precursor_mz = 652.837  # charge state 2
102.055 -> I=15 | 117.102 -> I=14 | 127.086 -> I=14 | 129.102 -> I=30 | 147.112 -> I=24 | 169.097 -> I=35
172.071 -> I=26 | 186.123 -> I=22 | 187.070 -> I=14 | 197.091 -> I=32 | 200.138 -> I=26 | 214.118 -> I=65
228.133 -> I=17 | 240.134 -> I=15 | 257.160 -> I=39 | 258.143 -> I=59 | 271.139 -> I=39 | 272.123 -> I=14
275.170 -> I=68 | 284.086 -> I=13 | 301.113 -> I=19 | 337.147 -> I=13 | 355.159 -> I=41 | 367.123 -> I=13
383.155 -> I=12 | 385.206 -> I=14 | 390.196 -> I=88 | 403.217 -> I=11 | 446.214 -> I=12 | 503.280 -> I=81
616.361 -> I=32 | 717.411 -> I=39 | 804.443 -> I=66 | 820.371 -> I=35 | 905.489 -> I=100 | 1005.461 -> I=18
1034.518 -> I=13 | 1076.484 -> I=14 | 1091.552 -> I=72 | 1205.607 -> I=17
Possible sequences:
1. VNGETSTIIDQK [near certain]
Share of listed intensity explained: 74%; Cleavages seen: 10 of 11
Ions assigned: y1 = 147.112 | y2 = 275.170 | y3 = 390.196 | y4 = 503.280 | y5 = 616.361 | y6 = 717.411 | y7 = 804.443 | y8 = 905.489 | y10 = 1091.552 | b2 = 214.118 | b3 = 271.139 | y1-H2O = 129.102 | y2-H2O = 257.160 | y2-NH3 = 258.143 | b2-NH3 = 197.091 | b4-NH3 = 383.155 | a2 = 186.123 | internal NG = 172.071 | internal GE = 187.070 | internal NGE = 301.113 | internal TSTI = 403.217 | Imm-E = 102.055

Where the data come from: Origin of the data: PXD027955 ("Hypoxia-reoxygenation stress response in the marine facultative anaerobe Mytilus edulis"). Organism: Mytilus edulis. Recorded for this sample: material: digestive gland mitochondria; extract: phosphoprotein enrichment; treatment: normoxic control. Digested with trypsin. The data come from Q Exactive.